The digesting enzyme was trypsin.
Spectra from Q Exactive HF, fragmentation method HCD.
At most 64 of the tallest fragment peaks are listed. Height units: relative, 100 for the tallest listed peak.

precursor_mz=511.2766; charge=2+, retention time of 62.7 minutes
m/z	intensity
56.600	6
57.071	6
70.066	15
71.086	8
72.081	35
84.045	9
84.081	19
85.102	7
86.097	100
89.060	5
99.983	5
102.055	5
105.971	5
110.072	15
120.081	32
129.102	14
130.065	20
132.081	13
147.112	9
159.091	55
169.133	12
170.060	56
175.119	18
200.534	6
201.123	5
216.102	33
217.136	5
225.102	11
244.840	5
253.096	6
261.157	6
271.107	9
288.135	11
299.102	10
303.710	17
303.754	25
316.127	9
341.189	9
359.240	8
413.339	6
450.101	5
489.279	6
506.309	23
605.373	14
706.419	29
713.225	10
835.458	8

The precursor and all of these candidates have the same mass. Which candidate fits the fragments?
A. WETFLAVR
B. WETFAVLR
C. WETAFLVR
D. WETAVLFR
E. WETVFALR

E, sequence WETVFALR.

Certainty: 99%
Fragment ions: 86.10 L/I immonium; 159.09 W immonium; 72.08 V immonium; 120.08 F immonium; 706.42 y6; 506.31 y4; 175.12 y1; 605.37 y5; 288.14 a2; 84.05 E-H2O immonium; 316.13 b2; 835.46 y7; 359.24 y3; 489.28 y4-NH3; 102.06 E immonium; 201.12 int. TV